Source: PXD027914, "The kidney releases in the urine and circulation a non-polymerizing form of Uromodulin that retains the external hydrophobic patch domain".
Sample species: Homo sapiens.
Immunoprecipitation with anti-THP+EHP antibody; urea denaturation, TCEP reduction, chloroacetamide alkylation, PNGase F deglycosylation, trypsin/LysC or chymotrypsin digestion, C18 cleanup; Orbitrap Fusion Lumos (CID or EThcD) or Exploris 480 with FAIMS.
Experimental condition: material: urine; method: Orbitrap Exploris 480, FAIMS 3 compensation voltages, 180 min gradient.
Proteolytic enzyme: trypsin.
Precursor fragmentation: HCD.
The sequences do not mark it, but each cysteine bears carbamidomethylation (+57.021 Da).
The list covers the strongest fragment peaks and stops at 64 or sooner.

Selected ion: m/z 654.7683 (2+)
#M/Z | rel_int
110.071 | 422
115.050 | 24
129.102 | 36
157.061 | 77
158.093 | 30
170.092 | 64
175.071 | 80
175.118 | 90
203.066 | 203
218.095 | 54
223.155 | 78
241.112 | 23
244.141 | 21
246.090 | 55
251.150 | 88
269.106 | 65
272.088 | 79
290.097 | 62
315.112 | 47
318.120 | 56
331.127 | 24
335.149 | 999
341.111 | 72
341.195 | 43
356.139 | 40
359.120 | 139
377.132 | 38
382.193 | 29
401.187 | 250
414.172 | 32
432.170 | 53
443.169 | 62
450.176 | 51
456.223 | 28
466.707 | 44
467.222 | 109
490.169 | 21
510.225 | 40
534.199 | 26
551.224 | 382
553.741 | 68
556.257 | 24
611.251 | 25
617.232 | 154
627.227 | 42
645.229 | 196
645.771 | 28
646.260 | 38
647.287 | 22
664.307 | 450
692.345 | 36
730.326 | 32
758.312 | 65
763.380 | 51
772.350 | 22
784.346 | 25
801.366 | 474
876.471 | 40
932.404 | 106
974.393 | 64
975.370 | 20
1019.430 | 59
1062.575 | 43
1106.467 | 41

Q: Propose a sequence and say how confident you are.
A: SN[Deamidated]SSMHITDCR
Confidence: firm, 99%
Alternatives: none in contention

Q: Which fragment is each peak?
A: 110.071 is H immonium, 158.093 is y1-NH3, 175.071 is a2, 175.118 is y1, 203.066 is b2, 223.155 is internal HI-CO, 241.112 is internal MH-CO, 251.150 is internal HI, 269.106 is internal MH, 272.088 is b3-H2O, 290.097 is b3, 318.120 is y2-NH3, 335.149 is y2, 356.139 is internal SMH, 359.120 is b4-H2O, 377.132 is b4, 382.193 is internal MHI, 401.187 is y6^2, 432.170 is y3-H2O, 443.169 is internal SSMH, 450.176 is y3, 466.707 is y7^2, 467.222 is internal HITD, 510.225 is y8^2, 534.199 is y4-NH3, 551.224 is y4, 553.741 is y9^2, 611.251 is y10^2, 617.232 is a6, 645.229 is b6, 645.771 is parent-H2O^2, 646.260 is parent-NH3^2, 647.287 is y5-NH3, 664.307 is y5, 758.312 is b7, 784.346 is y6-NH3, 801.366 is y6, 932.404 is y7, 974.393 is b9, 1019.430 is y8, 1106.467 is y9

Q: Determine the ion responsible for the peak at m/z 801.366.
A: Identity of m/z 801.366: y6 - the last 6 residues (HITDCR), charge 1+.